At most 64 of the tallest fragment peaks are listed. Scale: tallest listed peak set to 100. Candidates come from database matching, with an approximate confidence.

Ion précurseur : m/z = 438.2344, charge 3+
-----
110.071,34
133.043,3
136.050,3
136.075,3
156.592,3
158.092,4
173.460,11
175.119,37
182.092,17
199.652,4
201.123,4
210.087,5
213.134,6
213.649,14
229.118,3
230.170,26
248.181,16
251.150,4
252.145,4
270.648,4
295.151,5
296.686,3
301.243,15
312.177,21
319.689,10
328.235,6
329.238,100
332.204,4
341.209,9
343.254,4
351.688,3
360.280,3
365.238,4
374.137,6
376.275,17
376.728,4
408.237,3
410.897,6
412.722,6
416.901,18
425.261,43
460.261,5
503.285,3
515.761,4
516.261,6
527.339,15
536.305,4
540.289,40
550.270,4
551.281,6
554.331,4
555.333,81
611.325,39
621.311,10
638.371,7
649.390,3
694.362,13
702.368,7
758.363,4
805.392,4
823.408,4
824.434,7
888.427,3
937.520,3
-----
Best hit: [+229.1629]-VPEM[+15.9949]ADLHR
Estimated confidence: 99%
Runners-up: none in contention
Modified residues: a TMT 6/10/11-plex tag on the N-terminus and oxidation on M4
Monoisotopic mass: 1311.6808 Da
Precursor error: +0.4 ppm
Matched intensity: 72%
Cleavages seen: 7 of 8
Protein match: Superkiller complex protein 2 (SKIC2, Q15477)
Order taken from the database: P2-E3
Assignments: 110.071 (immonium H), 156.592 (y(2)^2), 158.092 (y(1)-NH3), 175.119 (y(1)), 201.123 (internal DL-CO), 213.134 (y(3)^2), 229.118 (internal DL), 230.170 (intact tag), 251.150 (internal LH), 270.648 (y(4)^2), 295.151 (y(2)-NH3), 301.243 (a(1)), 312.177 (y(2)), 329.238 (b(1)), 374.137 (internal PEM[+15.9949]), 408.237 (y(3)-NH3), 416.901 (precursor-CH4SO^3), 425.261 (y(3)), 527.339 (a(3)), 540.289 (y(4)), 555.333 (b(3)), 611.325 (y(5)), 638.371 (b(4)-CH4SO), 694.362 (y(6)-CH4SO), 702.368 (b(4)), 758.363 (y(6)), 823.408 (y(7)-CH4SO), 824.434 (b(6)-CH4SO), 888.427 (b(6)), 937.520 (b(7)-CH4SO)

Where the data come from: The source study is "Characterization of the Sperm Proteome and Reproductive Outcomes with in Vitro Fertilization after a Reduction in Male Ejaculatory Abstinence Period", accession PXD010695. The specimen is from Homo sapiens. Recorded for this sample: material: sperm from semen; clinical group: normal. Proteins were digested with trypsin. Note that the data were acquired on Orbitrap Fusion with HCD fragmentation.